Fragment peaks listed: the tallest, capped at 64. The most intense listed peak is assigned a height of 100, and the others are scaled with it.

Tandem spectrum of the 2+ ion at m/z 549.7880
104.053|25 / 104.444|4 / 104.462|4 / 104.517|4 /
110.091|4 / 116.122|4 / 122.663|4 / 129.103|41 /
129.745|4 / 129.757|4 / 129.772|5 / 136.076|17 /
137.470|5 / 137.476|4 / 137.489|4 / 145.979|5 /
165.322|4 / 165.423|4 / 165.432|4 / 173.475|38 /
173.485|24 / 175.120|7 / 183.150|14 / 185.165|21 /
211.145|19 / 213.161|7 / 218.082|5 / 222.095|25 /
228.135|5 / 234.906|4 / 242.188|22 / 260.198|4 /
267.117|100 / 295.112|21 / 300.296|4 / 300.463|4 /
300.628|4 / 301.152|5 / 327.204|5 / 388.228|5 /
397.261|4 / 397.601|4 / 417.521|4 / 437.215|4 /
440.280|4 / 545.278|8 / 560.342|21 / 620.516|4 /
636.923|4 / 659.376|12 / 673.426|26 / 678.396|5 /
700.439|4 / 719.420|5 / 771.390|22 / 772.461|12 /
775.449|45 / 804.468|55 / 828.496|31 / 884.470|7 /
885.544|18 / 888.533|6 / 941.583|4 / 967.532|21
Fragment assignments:
mz,ion
260.198,y2 +LK
560.342,y5 +SNV
673.426,y6 +L
804.468,y7 +M
967.532,y8 +Y
295.112,b2 +MY
129.103,y1-H2O
242.188,y2-H2O
267.117,a2
301.152,internal SNV
327.204,internal NVL
104.053,immonium M
136.076,immonium Y
Candidate sequences:
* MYMLSNVLK	high, 99%
Modifications: none | Chemical formula: C49H83N11O13S2 | Monoisotopic mass: 1097.5613 Da | Error: +0.1 ppm | Bond coverage: 5 of 8 | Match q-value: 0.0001 | Source protein: Ech hydrogenase, subunit EchF, putative (DVU_0429, Q72EY9) | Residues: 1-9 | Organism: Nitratidesulfovibrio vulgaris | Neutral mass: 1097.561 Da

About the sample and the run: Taxonomy: Nitratidesulfovibrio vulgaris str. Hildenborough. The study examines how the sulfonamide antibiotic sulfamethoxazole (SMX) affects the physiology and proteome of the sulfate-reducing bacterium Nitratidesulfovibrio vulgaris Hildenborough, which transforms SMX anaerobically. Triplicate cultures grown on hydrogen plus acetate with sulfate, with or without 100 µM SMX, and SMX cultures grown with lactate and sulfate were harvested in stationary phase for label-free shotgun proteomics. Sample details: strain: Hildenborough DSM 644; material: whole cell pellet; treatment: no sulfamethoxazole; dose: 0 µM; medium: hydrogen, acetate, sulfate; time: day 31, late stationary phase; extract: tryptic digest of crude extract. Protease used: trypsin. Instrument = Orbitrap Fusion; fragmentation = HCD.